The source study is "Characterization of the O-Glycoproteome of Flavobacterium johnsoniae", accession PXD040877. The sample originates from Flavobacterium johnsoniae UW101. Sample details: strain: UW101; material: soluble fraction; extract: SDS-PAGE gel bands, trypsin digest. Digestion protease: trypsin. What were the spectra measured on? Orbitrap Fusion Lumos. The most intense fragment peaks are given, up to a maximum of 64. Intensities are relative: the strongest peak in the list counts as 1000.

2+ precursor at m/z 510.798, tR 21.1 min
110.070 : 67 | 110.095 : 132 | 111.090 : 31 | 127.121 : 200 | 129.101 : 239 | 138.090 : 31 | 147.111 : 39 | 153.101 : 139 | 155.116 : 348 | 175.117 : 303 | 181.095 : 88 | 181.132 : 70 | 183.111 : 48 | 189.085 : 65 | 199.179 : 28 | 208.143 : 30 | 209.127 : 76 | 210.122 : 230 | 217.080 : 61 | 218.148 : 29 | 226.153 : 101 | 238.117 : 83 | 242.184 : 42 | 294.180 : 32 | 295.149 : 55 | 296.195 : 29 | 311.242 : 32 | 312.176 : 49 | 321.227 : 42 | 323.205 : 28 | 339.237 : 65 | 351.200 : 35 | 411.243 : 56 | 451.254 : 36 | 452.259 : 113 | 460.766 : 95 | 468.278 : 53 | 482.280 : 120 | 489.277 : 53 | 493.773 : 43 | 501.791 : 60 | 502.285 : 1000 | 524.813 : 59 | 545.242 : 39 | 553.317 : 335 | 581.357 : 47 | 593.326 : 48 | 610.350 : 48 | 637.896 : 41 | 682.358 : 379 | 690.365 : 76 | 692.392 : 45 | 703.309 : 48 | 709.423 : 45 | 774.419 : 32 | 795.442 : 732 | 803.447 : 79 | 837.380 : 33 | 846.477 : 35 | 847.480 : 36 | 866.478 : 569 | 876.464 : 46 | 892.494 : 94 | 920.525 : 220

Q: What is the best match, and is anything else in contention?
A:
#1 [Delta:H(2)C(2)]-KALEAAVHR, probability 90%

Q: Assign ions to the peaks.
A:
y(1) 175.12
y(2) 312.18
y(3) 411.24
y(4) 482.28
y(5) 553.32
y(6) 682.36
y(7) 795.44
y(8) 866.48
b(1) 155.12
b(2) 226.15
b(3) 339.24
b(4) 468.28
b(6) 610.35
b(7) 709.42
b(8) 846.48
y(2)-NH3 295.15
b(2)-H2O 208.14
b(2)-NH3 209.13
b(3)-H2O 321.23
b(4)-NH3 451.25
b(6)-NH3 593.33
b(7)-NH3 692.39
a(1) 127.12
a(3) 311.24
precursor-H2O++ 501.79
precursor-NH3++ 502.29
imm(H) 110.07
b(8) iso1 847.48

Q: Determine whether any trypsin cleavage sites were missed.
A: Missed cleavages: 1; C-terminal to K1.